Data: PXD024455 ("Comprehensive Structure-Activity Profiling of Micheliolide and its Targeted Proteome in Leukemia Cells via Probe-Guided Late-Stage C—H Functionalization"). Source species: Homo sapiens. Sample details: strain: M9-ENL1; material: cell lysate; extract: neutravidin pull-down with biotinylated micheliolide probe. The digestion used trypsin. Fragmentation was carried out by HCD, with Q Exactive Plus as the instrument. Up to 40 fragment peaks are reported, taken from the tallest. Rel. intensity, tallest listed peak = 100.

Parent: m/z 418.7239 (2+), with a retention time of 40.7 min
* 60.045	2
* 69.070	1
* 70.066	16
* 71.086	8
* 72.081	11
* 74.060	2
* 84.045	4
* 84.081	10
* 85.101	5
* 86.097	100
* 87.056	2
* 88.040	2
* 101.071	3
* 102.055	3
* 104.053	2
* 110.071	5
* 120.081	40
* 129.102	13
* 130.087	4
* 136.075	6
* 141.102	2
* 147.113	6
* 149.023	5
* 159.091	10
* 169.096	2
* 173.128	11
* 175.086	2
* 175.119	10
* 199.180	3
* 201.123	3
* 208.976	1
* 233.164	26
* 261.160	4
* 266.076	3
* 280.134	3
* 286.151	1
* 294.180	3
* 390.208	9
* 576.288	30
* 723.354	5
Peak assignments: immonium L/I 86.097, immonium F 120.081, y1 175.119, a2 233.164, b2 261.160, y5-NH3^2 280.134, y3-NH3 286.151, y5 576.288, y6 723.354
Best match: LFC[+57.0215]LAGR
Confidence: 0.70
Precursor neutral mass: 835.433 Da